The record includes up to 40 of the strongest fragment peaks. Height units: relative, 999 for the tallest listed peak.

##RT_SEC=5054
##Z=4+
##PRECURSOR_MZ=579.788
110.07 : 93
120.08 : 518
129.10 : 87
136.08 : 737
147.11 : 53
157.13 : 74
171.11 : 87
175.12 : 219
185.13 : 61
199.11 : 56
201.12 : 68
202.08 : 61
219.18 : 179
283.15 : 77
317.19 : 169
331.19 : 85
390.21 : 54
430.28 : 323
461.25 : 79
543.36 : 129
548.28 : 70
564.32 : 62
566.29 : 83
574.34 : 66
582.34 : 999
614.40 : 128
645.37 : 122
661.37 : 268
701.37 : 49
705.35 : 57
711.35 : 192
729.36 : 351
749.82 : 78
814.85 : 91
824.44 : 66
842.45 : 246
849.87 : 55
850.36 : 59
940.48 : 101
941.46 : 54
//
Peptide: EPMIGVNQELAYFYPELFR (about even, 60%) or something unlisted (about even, 40%)
Neutral mass: 2315.123 Da
Peak identities:
136.08,immonium Y
120.08,immonium F
661.37,y5
175.12,y1
331.19,y5++
824.44,y6
564.32,y4
199.11,a2

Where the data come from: Digestion protease: trypsin. Fragmentation = HCD.